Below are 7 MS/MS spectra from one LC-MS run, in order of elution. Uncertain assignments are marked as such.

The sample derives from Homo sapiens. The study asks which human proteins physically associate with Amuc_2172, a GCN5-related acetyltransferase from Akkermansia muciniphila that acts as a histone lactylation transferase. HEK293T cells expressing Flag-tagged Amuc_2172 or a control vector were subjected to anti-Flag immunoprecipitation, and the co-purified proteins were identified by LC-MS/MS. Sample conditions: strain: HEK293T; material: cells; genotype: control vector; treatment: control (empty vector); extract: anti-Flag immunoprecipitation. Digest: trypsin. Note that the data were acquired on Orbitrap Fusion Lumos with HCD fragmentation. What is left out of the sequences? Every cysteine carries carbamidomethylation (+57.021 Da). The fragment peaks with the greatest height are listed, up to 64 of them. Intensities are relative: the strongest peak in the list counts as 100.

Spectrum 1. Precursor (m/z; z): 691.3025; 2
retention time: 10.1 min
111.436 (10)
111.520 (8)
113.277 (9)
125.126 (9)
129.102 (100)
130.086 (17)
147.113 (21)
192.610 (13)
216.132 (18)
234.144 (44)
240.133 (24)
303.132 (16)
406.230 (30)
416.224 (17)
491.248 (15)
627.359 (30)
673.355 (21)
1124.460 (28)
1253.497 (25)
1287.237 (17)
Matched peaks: 129.10 -> y1-H2O, 130.09 -> y1-NH3, 147.11 -> y1, 216.13 -> y2-H2O, 234.14 -> y2, 240.13 -> b2-H2O, 406.23 -> y4, 1124.46 -> y10, 1253.50 -> y11
Peptide call: KEESDEEETASK, probability 90%
Molecular formula: C54H88N14O28
Calculated monoisotopic mass: 1380.5892 Da
Measured neutral mass: 1380.590 Da

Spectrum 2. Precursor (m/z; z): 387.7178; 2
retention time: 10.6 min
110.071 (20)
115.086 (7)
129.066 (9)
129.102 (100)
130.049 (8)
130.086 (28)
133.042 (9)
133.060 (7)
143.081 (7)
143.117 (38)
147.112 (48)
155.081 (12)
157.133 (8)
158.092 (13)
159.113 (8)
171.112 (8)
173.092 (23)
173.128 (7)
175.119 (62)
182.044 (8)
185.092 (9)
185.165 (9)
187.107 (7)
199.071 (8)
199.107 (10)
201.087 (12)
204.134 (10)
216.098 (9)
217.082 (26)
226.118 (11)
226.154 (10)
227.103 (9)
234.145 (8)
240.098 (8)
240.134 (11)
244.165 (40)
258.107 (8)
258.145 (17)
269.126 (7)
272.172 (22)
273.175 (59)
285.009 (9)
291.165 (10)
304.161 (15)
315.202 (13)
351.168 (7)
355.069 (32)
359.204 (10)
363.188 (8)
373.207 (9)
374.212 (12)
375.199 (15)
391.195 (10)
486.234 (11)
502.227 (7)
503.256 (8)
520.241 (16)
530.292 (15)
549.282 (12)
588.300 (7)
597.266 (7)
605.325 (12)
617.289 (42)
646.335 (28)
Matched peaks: 158.09 -> y1-NH3, 175.12 -> y1, 226.15 -> b2, 549.28 -> y5, 646.34 -> y6
Peptide call: KPTAAMR, probability 65% / AVEVMPK as its M+1 isotope, probability 10%
Measured neutral mass: 773.421 Da

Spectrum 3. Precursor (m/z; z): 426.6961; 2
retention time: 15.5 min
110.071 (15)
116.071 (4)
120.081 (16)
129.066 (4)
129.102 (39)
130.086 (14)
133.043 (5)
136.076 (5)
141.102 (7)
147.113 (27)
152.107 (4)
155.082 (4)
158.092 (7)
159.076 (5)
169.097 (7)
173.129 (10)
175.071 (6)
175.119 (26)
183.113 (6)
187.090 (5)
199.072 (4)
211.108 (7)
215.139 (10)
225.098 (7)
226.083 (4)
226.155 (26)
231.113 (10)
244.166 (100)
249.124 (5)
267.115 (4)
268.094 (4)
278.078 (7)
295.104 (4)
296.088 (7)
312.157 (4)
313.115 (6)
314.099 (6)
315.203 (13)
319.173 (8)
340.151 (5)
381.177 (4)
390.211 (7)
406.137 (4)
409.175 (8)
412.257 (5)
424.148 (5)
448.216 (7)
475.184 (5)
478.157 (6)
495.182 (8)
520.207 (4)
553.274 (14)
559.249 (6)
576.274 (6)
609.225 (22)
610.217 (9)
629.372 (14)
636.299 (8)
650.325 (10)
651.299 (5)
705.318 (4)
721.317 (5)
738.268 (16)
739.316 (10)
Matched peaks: 120.08 -> immonium F, 158.09 -> y1-NH3, 175.12 -> y1, 249.12 -> a2, 319.17 -> y3, 448.22 -> y4, 559.25 -> y5-NH3, 576.27 -> y5, 705.32 -> y6-H2O
Peptide call: EFQEGSR, probability 90%
Molecular formula: C35H53N11O14
Calculated monoisotopic mass: 851.3773 Da
Measured neutral mass: 851.378 Da

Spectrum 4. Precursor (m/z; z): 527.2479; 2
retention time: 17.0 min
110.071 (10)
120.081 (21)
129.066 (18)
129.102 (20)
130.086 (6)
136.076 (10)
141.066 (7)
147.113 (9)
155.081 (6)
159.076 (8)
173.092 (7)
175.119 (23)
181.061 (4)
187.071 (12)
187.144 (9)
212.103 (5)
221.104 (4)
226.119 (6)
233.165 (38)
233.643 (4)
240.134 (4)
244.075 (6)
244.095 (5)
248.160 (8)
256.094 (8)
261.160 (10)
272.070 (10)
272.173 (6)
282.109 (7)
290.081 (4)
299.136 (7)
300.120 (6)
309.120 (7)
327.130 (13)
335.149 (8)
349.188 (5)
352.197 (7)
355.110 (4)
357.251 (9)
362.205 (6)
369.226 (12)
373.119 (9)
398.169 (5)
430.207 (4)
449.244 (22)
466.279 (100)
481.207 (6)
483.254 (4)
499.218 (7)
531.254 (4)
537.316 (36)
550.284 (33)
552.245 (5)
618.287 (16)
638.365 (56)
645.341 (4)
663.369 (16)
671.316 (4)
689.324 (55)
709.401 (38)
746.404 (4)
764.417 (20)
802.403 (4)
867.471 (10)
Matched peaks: 129.10 -> y1-H2O, 130.09 -> y1-NH3, 147.11 -> y1, 248.16 -> y2, 272.07 -> b2-H2O, 290.08 -> b2, 362.21 -> y3, 373.12 -> b3-H2O, 550.28 -> y5, 663.37 -> y6, 746.40 -> y7-H2O, 764.42 -> y7
Peptide call: ECTLTSNTK, probability 99%
Molecular formula: C41H72N12O18S
Calculated monoisotopic mass: 1052.4808 Da
Measured neutral mass: 1052.481 Da
Looks chimeric with: ADGTATAPPPR/2 at m/z 527.27, with 175.12 -> y1, 187.07 -> b2, 244.10 -> b3, 272.17 -> y2, 369.23 -> y3, 466.28 -> y4, 537.32 -> y5, 638.37 -> y6, 709.40 -> y7, 867.47 -> y9

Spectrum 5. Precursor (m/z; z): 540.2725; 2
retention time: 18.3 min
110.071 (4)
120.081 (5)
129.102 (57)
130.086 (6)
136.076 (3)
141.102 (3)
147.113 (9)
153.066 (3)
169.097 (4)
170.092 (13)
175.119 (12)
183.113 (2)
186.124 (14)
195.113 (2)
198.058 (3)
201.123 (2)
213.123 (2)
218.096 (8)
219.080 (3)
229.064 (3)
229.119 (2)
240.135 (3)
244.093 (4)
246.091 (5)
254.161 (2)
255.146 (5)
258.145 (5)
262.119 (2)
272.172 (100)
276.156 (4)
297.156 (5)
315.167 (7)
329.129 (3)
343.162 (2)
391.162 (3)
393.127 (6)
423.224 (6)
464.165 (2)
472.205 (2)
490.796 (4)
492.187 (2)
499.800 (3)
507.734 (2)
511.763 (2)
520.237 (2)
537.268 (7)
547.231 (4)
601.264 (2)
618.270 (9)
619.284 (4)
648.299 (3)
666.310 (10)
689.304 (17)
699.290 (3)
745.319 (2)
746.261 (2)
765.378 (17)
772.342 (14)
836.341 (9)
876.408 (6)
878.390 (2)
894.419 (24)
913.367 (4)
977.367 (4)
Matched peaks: 120.08 -> immonium F, 129.10 -> y1-H2O, 130.09 -> y1-NH3, 147.11 -> y1, 169.10 -> b2-NH3, 186.12 -> b2, 258.15 -> y2-H2O, 276.16 -> y2, 297.16 -> b3-H2O, 315.17 -> b3, 343.16 -> VEN internal, 391.16 -> ENF internal, 423.22 -> y3, 472.21 -> EVEN internal, 511.76 -> y8(2+), 520.24 -> y4-NH3, 537.27 -> y4, 648.30 -> y5-H2O, 666.31 -> y5, 765.38 -> y6, 876.41 -> y7-H2O, 894.42 -> y7
Peptide call: GKEVENFEK, probability 99%
Molecular formula: C47H74N12O17
Calculated monoisotopic mass: 1078.5295 Da
Measured neutral mass: 1078.530 Da
Looks chimeric with: NMM[+15.9949]AACDPR/2 at m/z 541.22, with 175.12 -> y1, 246.09 -> b2, 272.17 -> y2, 393.13 -> b3, 464.17 -> b4, 547.23 -> y4, 618.27 -> y5, 689.30 -> y6, 836.34 -> y7

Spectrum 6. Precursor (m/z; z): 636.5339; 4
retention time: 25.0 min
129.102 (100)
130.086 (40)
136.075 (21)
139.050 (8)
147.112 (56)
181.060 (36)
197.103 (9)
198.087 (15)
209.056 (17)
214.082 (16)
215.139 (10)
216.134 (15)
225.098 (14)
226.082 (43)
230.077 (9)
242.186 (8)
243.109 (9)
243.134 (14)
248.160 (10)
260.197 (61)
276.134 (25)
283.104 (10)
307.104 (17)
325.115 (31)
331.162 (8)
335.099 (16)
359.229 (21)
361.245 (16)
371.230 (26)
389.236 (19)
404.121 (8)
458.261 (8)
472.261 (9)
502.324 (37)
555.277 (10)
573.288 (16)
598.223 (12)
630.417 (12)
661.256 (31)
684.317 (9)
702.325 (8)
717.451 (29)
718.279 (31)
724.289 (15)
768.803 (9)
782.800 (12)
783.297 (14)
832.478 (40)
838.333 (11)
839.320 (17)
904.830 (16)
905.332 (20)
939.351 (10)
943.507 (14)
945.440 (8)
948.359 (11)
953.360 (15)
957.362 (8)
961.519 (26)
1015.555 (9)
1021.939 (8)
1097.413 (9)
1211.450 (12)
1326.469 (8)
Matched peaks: 129.10 -> y1-H2O, 130.09 -> y1-NH3, 136.08 -> immonium Y, 147.11 -> y1, 215.14 -> IE-CO internal, 216.13 -> SK internal, 225.10 -> b2-H2O, 226.08 -> b2-NH3, 230.08 -> ND internal, 242.19 -> y2-H2O, 243.11 -> b2, 243.13 -> IE internal, 260.20 -> y2, 283.10 -> b3-NH3, 331.16 -> DSK internal, 359.23 -> y6(2+), 371.23 -> y3-H2O, 389.24 -> y3, 458.26 -> SKIE internal, 472.26 -> y8-H2O(2+), 502.32 -> y4, 598.22 -> b6-H2O, 630.42 -> y5, 661.26 -> b12-H2O(2+), 717.45 -> y6, 718.28 -> b13-H2O(2+), 782.80 -> b14-H2O(2+), 783.30 -> b14-NH3(2+), 832.48 -> y7, 904.83 -> b16-H2O(2+), 905.33 -> b16-NH3(2+), 943.51 -> y8-H2O, 957.36 -> b17(2+), 961.52 -> y8
Peptide call: QNGSNDSDRYSDNEEDSKIELK, probability 90%
Molecular formula: C101H159N31O46
Calculated monoisotopic mass: 2542.1055 Da
Measured neutral mass: 2542.106 Da

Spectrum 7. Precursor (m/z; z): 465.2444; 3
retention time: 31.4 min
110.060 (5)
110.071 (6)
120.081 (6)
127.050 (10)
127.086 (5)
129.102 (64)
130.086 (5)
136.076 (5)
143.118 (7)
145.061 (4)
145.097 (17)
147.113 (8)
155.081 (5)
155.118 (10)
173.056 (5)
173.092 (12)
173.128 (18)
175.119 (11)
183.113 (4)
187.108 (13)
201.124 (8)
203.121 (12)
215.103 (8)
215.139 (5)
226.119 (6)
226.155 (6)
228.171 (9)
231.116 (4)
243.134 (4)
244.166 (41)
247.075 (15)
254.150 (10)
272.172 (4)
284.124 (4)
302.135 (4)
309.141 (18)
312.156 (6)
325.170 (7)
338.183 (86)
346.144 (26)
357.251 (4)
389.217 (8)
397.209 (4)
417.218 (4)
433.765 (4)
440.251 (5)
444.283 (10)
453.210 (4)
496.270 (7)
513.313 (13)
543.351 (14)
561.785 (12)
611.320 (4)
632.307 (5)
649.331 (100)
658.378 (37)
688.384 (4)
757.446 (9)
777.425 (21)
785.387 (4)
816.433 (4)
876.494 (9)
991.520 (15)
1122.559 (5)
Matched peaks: 136.08 -> immonium Y, 145.10 -> a2, 155.08 -> b2-H2O, 173.09 -> b2, 173.13 -> TV-CO internal, 175.12 -> y1, 183.11 -> TV-H2O internal, 187.11 -> DV-CO internal, 201.12 -> TV internal, 203.12 -> VM-CO internal, 215.10 -> DV internal, 226.16 -> KP internal, 228.17 -> VK internal, 231.12 -> VM internal, 244.17 -> a3, 247.08 -> MD internal, 254.15 -> b3-H2O, 312.16 -> PVD internal, 325.17 -> y5(2+), 338.18 -> y2, 346.14 -> VMD internal, 389.22 -> y6(2+), 440.25 -> DVKP internal, 453.21 -> y3, 496.27 -> y8(2+), 561.79 -> y9(2+), 611.32 -> y10(2+), 632.31 -> y5-NH3, 649.33 -> y5, 777.43 -> y6, 876.49 -> y7, 991.52 -> y8, 1122.56 -> y9
Peptide call: ATVMDVKPVDYR, probability 99%
Molecular formula: C61H100N16O19S
Calculated monoisotopic mass: 1392.7071 Da
Measured neutral mass: 1392.711 Da